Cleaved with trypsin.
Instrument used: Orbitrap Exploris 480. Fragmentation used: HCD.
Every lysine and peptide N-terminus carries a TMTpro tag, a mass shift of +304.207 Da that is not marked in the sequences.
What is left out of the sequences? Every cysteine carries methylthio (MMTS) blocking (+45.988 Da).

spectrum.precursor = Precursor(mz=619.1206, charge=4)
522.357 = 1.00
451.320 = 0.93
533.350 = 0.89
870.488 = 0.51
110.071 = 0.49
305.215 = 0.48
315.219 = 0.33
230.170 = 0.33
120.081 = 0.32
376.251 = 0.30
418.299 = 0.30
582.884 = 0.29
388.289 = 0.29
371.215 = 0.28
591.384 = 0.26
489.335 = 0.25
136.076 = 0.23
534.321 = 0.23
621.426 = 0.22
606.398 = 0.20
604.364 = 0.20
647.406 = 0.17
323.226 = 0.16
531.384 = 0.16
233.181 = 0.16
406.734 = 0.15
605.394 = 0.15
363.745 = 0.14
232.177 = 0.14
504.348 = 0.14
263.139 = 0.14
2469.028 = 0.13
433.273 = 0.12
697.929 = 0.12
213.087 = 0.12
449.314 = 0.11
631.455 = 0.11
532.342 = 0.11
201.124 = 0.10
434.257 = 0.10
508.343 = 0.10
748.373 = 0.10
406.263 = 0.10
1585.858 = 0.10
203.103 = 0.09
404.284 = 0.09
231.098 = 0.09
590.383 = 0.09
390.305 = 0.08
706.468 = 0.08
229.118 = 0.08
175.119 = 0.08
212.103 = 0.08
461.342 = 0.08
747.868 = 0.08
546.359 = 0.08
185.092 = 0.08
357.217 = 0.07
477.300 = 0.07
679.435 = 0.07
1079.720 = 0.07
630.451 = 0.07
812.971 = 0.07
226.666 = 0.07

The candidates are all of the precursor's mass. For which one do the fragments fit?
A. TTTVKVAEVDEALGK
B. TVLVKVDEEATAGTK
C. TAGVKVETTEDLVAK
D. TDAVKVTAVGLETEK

Choose C, TAGVKVETTEDLVAK. Matched ions (b and y): 4 for A, 2 for B, 12 for C and 3 for D.

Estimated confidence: firm
Assigned peaks:
  305.215 whole tag
  406.263 b1
  451.320 y1
  477.300 b2
  504.348 y2-H2O
  522.357 y2
  533.350 b5++
  534.321 b3
  582.884 b6++
  621.426 y3
  647.406 b7++
  697.929 b8++
  812.971 b10++
  870.488 b11++